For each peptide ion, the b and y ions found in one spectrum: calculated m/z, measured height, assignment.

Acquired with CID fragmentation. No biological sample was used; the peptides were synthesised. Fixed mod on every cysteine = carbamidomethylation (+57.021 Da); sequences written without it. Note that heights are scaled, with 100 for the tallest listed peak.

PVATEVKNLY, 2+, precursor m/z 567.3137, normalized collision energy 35
(182.081, 23) (y1)
(197.128, 32) (b2)
(268.166, 21) (b3)
(295.165, 12) (y2)
(369.213, 13) (b4)
(383.211, 2) (y6²⁺)
(409.208, 4) (y3)
(420.235, 4) (b8²⁺)
(433.735, 2) (y7²⁺)
(469.253, 6) (y8²⁺)
(476.777, 58) (b9²⁺)
(498.256, 37) (b5)
(537.303, 25) (y4)
(597.324, 72) (b6)
(636.372, 45) (y5)
(725.419, 20) (b7)
(765.414, 19) (y6)
(839.462, 16) (b8)
(866.462, 35) (y7)
(937.499, 100) (y8)
(952.546, 57) (b9)
(1036.567, 7) (y9)

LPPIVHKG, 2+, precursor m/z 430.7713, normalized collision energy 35
(204.134, 3) (y2)
(211.144, 27) (b2)
(308.197, 1) (b3)
(325.703, 18) (y6²⁺)
(341.193, 3) (y3)
(374.229, 84) (y7²⁺)
(393.255, 17) (b7²⁺)
(421.281, 29) (b4)
(440.262, 3) (y4)
(520.349, 2) (b5)
(553.346, 2) (y5)
(650.398, 100) (y6)
(657.408, 3) (b6)
(747.451, 3) (y7)

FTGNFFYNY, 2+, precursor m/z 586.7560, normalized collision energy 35
(182.081, 28) (y1)
(249.123, 3) (b2)
(296.124, 32) (y2)
(420.188, 15) (b4)
(459.187, 68) (y3)
(567.256, 93) (b5)
(606.256, 100) (y4)
(714.325, 70) (b6)
(753.324, 10) (y5)
(877.388, 39) (b7)
(991.431, 61) (b8)
(1025.436, 1) (y8)

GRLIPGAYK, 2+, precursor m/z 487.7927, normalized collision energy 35
(147.113, 10) (y1)
(214.130, 5) (b2)
(310.176, 41) (y2)
(324.689, 1) (y6²⁺)
(327.214, 5) (b3)
(333.208, 8) (b7²⁺)
(381.213, 7) (y3)
(414.740, 13) (b8²⁺)
(438.235, 6) (y4)
(440.298, 54) (b4)
(459.282, 7) (y8²⁺)
(535.287, 56) (y5)
(537.351, 2) (b5)
(594.372, 11) (b6)
(648.372, 9) (y6)
(665.409, 100) (b7)
(761.456, 14) (y7)
(828.473, 78) (b8)

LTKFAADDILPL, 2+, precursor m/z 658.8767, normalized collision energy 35
(229.155, 36) (y2)
(342.239, 6) (y3)
(343.234, 2) (b3)
(431.719, 9) (b8²⁺)
(490.302, 2) (b4)
(544.803, 17) (b10²⁺)
(561.340, 4) (b5)
(570.350, 2) (y5)
(593.329, 4) (b11²⁺)
(602.335, 2) (y11²⁺)
(632.377, 5) (b6)
(685.377, 1) (y6)
(747.404, 5) (b7)
(756.414, 3) (y7)
(827.451, 2) (y8)
(862.430, 2) (b8)
(974.519, 5) (y9)
(975.515, 12) (b9)
(1088.599, 100) (b10)
(1102.614, 1) (y10)

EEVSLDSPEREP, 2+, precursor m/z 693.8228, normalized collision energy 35
(245.113, 3) (y2)
(259.092, 7) (b2)
(357.674, 1) (y6²⁺)
(358.161, 9) (b3)
(401.214, 13) (y3)
(415.188, 4) (y7²⁺)
(445.193, 3) (b4)
(471.730, 1) (y8²⁺)
(515.246, 8) (y9²⁺)
(530.257, 8) (y4)
(558.277, 9) (b5)
(564.780, 14) (y10²⁺)
(571.770, 7) (b10²⁺)
(627.310, 100) (y5)
(629.302, 10) (y11²⁺)
(636.291, 58) (b11²⁺)
(673.304, 20) (b6)
(714.342, 70) (y6)
(760.336, 16) (b7)
(829.369, 69) (y7)
(857.389, 1) (b8)
(942.453, 16) (y8)
(986.431, 5) (b9)
(1029.485, 41) (y9)
(1128.553, 12) (y10)
(1142.532, 23) (b10)
(1271.575, 42) (b11)

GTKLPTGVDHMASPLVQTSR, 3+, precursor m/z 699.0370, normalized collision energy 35
(287.171, 2) (b3)
(328.192, 3) (b7²⁺)
(400.255, 20) (b4)
(444.251, 1) (y8²⁺)
(491.257, 3) (y4)
(503.769, 4) (b10²⁺)
(569.290, 13) (b11²⁺)
(590.326, 4) (y5)
(598.356, 2) (b6)
(604.808, 12) (b12²⁺)
(613.819, 7) (y11²⁺)
(648.324, 12) (b13²⁺)
(655.377, 4) (b7)
(671.333, 18) (y12²⁺)
(749.378, 2) (y14²⁺)
(753.393, 2) (b15²⁺)
(754.446, 2) (b8)
(800.462, 17) (y7)
(802.927, 3) (b16²⁺)
(848.428, 100) (y16²⁺)
(866.956, 2) (b17²⁺)
(869.473, 3) (b9)
(887.495, 12) (y8)
(904.970, 32) (y17²⁺)
(958.532, 14) (y9)
(960.996, 3) (b19²⁺)
(969.017, 3) (y18²⁺)
(1006.532, 1) (b10)
(1089.572, 4) (y10)
(1226.631, 1) (y11)

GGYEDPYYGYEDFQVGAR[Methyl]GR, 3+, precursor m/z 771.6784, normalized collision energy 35
(278.114, 2) (b3)
(379.225, 2) (y7²⁺)
(407.156, 4) (b4)
(452.759, 3) (y8²⁺)
(522.183, 9) (b5)
(574.794, 45) (y10²⁺)
(619.236, 1) (b6)
(656.326, 3) (y11²⁺)
(684.836, 9) (y12²⁺)
(757.443, 4) (y7)
(847.900, 7) (y14²⁺)
(896.426, 100) (y15²⁺)
(904.511, 1) (y8)
(945.362, 3) (b8)
(953.940, 62) (y16²⁺)
(1002.384, 1) (b9)
(1018.461, 27) (y17²⁺)
(1019.538, 9) (y9)
(1148.581, 2) (y10)
(1165.447, 9) (b10)

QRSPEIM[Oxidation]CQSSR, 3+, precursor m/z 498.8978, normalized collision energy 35
(175.119, 6) (y1)
(239.124, 4) (y4²⁺)
(262.151, 12) (y2)
(285.167, 8) (b2)
(299.651, 6) (b5²⁺)
(319.140, 23) (y5²⁺)
(349.183, 35) (y3)
(356.193, 19) (b6²⁺)
(372.199, 4) (b3)
(392.657, 60) (y6²⁺)
(429.711, 69) (b7²⁺)
(449.199, 63) (y7²⁺)
(469.252, 4) (b4)
(477.242, 88) (y4)
(509.726, 10) (b8²⁺)
(562.247, 10) (y9²⁺)
(573.755, 23) (b9²⁺)
(598.294, 50) (b5)
(605.763, 12) (y10²⁺)
(617.271, 13) (b10²⁺)
(637.272, 100) (y5)
(660.787, 6) (b11²⁺)
(683.814, 8) (y11²⁺)
(711.378, 29) (b6)
(784.308, 38) (y6)
(858.414, 10) (b7)
(897.392, 4) (y7)

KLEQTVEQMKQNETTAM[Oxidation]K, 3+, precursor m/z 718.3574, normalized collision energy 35
(233.620, 2) (y4²⁺)
(242.186, 4) (b2)
(250.147, 1) (b4²⁺)
(284.144, 4) (y5²⁺)
(294.148, 7) (y2)
(300.671, 13) (b5²⁺)
(365.185, 9) (y3)
(371.229, 16) (b3)
(405.687, 4) (y7²⁺)
(414.727, 10) (b7²⁺)
(466.233, 13) (y4)
(469.716, 14) (y8²⁺)
(478.756, 4) (b8²⁺)
(499.287, 10) (b4)
(533.763, 18) (y9²⁺)
(544.276, 14) (b9²⁺)
(567.281, 32) (y5)
(599.284, 16) (y10²⁺)
(600.335, 14) (b5)
(608.324, 35) (b10²⁺)
(663.313, 31) (y11²⁺)
(672.353, 47) (b11²⁺)
(696.323, 46) (y6)
(699.404, 69) (b6)
(727.834, 13) (y12²⁺)
(729.375, 7) (b12²⁺)
(777.369, 19) (y13²⁺)
(793.896, 14) (b13²⁺)
(810.366, 36) (y7)
(827.892, 21) (y14²⁺)
(828.446, 45) (b7)
(844.420, 2) (b14²⁺)
(891.922, 32) (y15²⁺)
(894.943, 9) (b15²⁺)
(930.462, 15) (b16²⁺)
(938.425, 40) (y8)
(956.505, 100) (b8)
(1003.980, 40) (b17²⁺)
(1012.985, 68) (y17²⁺)
(1066.520, 12) (y9)
(1087.545, 30) (b9)
(1197.560, 5) (y10)
(1215.640, 27) (b10)
(1454.661, 1) (y12)
(1553.730, 1) (y13)

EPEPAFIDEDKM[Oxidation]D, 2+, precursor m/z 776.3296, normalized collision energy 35
(227.103, 6) (b2)
(281.080, 11) (y2)
(356.145, 1) (b3)
(409.175, 11) (y3)
(524.235, 21) (b5)
(550.234, 1) (y9²⁺)
(598.761, 100) (y10²⁺)
(636.293, 7) (b11²⁺)
(653.245, 96) (y5)
(663.282, 9) (y11²⁺)
(671.304, 3) (b6)
(709.811, 15) (b12²⁺)
(711.808, 5) (y12²⁺)
(768.272, 57) (y6)
(784.388, 1) (b7)
(881.356, 86) (y7)
(899.415, 4) (b8)
(1028.457, 45) (b9)
(1099.461, 3) (y9)
(1143.484, 2) (b10)
(1196.514, 20) (y10)
(1271.579, 4) (b11)

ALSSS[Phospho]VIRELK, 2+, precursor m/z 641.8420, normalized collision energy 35
(185.128, 12) (b2)
(260.197, 35) (y2)
(272.160, 7) (b3)
(359.193, 3) (b4)
(379.250, 2) (y6²⁺)
(389.239, 11) (y3)
(506.265, 5) (y8²⁺)
(512.247, 12) (b9²⁺)
(526.191, 5) (b5)
(545.341, 33) (y4)
(549.781, 100) (y9²⁺)
(568.789, 6) (b10²⁺)
(606.323, 27) (y10²⁺)
(625.259, 13) (b6)
(658.425, 25) (y5)
(738.343, 5) (b7)
(757.493, 31) (y6)
(894.444, 16) (b8)
(924.491, 8) (y7)
(1011.523, 10) (y8)
(1023.487, 53) (b9)
(1098.555, 11) (y9)
(1136.571, 43) (b10)